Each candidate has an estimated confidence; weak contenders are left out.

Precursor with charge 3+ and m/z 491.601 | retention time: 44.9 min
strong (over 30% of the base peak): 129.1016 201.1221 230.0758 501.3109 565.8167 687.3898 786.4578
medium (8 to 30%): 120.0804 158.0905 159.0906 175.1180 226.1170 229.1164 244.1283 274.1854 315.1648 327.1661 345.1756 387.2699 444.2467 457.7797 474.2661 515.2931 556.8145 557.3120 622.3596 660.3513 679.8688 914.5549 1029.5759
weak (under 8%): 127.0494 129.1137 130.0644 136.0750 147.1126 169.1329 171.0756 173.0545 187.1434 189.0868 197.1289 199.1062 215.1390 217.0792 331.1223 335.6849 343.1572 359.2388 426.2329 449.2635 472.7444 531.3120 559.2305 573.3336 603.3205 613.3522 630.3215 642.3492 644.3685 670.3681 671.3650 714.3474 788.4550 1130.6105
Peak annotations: 175.1180: y1 +R | 274.1854: y2 +V | 387.2699: y3 +I | 501.3109: y4 +N | 687.3898: y5 +W | 786.4578: y6 +V | 914.5549: y7 +K | 457.7797: y7++ | 1029.5759: y8 +D | 515.2931: y8++ | 565.8167: y9++ +T | 622.3596: y10++ +I | 679.8688: y11++ +D | 230.0758: b3 +GGD | 343.1572: b4 +I | 559.2305: b6 +TD | 158.0905: y1-NH3 | 670.3681: y5-NH3 | 335.6849: y5-NH3++ | 449.2635: y7-NH3++ | 556.8145: y9-H2O++ | 613.3522: y10-H2O++ | 671.3650: y11-NH3++ | 315.1648: a4 | 173.0545: internal-GD | 187.1434: internal-IT-CO | 189.0868: internal-TD-CO | 197.1289: internal-IT-H2O | 201.1221: internal-DI-CO | 215.1390: internal-IT | 217.0792: internal-TD | 229.1164: internal-DI | 244.1283: internal-DK | 327.1661: internal-TDK-H2O | 345.1756: internal-TDK | 129.1137: R immonium | 159.0906: W immonium | 557.3120: y9-H2O++ isotope
Candidate: GGDITDKVWNIVR (99%)
Modified residues: none
Elemental formula: C65H105N19O20
Protein match: Protein zwilch homolog (zwl-1, Q95XP9)
Neutral mass: 1471.781 Da
Residues the ladder does not order: none

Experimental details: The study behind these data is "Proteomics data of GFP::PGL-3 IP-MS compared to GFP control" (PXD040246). The biological material was derived from Caenorhabditis elegans. Protease for the digest: trypsin. Acquisition: HCD on Orbitrap Exploris 480.